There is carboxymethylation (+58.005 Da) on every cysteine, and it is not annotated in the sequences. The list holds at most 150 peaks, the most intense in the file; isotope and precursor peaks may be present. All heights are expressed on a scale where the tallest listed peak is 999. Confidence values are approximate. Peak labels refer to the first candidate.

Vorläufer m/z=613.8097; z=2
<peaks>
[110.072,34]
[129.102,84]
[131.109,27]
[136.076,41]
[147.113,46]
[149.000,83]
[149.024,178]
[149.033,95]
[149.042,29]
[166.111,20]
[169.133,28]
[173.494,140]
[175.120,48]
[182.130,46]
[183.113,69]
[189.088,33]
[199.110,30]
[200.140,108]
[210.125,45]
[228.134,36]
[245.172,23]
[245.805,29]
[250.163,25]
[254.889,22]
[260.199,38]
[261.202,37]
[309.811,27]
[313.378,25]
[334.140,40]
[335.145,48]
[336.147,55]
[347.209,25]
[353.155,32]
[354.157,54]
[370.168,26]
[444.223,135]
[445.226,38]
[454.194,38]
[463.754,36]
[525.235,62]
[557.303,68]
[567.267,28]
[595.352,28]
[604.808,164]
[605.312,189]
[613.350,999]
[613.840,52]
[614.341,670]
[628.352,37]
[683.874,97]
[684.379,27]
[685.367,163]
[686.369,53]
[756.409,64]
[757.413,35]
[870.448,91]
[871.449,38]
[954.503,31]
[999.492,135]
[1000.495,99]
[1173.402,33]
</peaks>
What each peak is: 175.120 (y1), 200.140 (a2), 210.125 (b2-H2O), 228.134 (b2), 444.223 (y4), 445.226 (y4 13C), 454.194 (b4-NH3), 525.235 (b5-NH3), 557.303 (y5), 604.808 (prec-H2O++), 605.312 (prec-H2O++ 13C), 628.352 (y6), 685.367 (y7), 686.369 (y7 13C), 756.409 (y8), 757.413 (y8 13C), 870.448 (y9), 871.449 (y9 13C), 999.492 (y10), 1000.495 (y10 13C)
Suggested sequence: QVENAGAIGPS(+27.99)R
Assignment confidence: 0.85
Modified residues: formylation on S11
Formula: C50H83N17O19
Theoretical neutral mass: 1225.6051 Da
Mass error: -0.2 ppm
Share of listed intensity explained: 32%
Bond coverage: 8 of 11
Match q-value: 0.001
Taxon: Homo sapiens
Order taken from the database: Q1-V2, G9-S11

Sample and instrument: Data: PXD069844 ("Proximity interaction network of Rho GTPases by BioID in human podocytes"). Sample source (organism): Homo sapiens. Experimental condition: material: immortalized podocytes, streptavidin pulldown; treatment: BioID bait Rac1; genotype: wild type. Protease: trypsin. For these measurements the instrument was Orbitrap Fusion.